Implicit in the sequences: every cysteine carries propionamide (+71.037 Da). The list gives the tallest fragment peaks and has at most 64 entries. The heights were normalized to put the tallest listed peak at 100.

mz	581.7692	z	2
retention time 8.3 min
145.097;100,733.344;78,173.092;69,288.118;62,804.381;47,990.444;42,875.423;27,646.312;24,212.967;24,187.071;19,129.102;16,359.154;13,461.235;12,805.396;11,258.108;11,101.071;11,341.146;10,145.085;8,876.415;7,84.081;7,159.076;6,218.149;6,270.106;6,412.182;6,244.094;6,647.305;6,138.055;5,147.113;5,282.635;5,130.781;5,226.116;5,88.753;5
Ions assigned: imm. K-NH3 84.081; imm. Q 101.071; y1-H2O 129.102; a2 145.097; y1 147.113; AS internal 159.076; b2 173.092; AD internal 187.071; y2 218.149; NE internal 244.094; ADA internal 258.108; b3-H2O 270.106; b3 288.118; b4-H2O 341.146; b4 359.154; b5-H2O 412.182; y4 461.235; y6 646.312; y7 733.344; y8 804.381; y9 875.423; y10 990.444
First choice: TADAASGQNEAK (high, 99%)
Modified residues: none | Theoretical neutral mass: 1161.5262 Da | Matched intensity: 88% | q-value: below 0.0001 | Species: Bos taurus | Observed mass: 1161.524 Da | Order not shown by the fragments: T1-A2, G7-Q8, N9-E10

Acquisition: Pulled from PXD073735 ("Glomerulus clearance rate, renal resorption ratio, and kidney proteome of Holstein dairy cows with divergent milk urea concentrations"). Sampled organism(s): Bos taurus. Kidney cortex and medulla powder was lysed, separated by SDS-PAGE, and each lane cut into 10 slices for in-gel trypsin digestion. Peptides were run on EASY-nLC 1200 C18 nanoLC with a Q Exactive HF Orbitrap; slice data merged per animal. Digested with trypsin. The experiment used Q Exactive HF as its mass spectrometer.